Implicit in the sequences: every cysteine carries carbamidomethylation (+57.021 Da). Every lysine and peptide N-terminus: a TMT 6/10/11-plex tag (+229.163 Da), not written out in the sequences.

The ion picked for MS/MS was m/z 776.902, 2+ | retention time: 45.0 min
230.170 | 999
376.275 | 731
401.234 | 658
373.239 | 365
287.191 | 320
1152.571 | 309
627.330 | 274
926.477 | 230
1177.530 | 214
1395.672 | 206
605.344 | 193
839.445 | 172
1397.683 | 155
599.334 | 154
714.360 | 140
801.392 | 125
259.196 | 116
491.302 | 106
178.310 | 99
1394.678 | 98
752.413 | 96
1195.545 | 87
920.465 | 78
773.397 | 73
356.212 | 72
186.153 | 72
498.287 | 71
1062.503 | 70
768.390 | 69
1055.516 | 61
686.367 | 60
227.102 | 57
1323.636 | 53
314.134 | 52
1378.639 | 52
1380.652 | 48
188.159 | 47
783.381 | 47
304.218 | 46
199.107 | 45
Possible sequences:
1. GNPESSFNDK, 0.99
Share of listed intensity explained: 84%; Protein match: Cytochrome P450 2D26 (Cyp2d26, Q8CIM7); Location: 287-296; Species: Mus musculus; Neutral mass: 1551.789 Da; Residues whose order the peaks leave open: none
Fragment annotation:
199.107	int(PE-CO)
227.102	int(PE)
230.170	intact tag
259.196	a1
287.191	b1
314.134	int(PES)
373.239	a2
376.275	y1
401.234	b2
491.302	y2
498.287	b3
599.334	a4
605.344	y3
627.330	b4
686.367	a5
714.360	b5
752.413	y4
768.390	prec-NH3²⁺
773.397	a6
783.381	b6-H2O
801.392	b6
839.445	y5
926.477	y6
1055.516	y7
1062.503	b8
1152.571	y8
1177.530	b9

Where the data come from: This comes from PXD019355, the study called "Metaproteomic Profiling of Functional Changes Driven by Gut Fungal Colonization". Derived from Mus musculus. Recorded for this sample: material: jejunal tissue. Proteins were proteolysed with trypsin. Spectra from Orbitrap Fusion Lumos, fragmentation method HCD.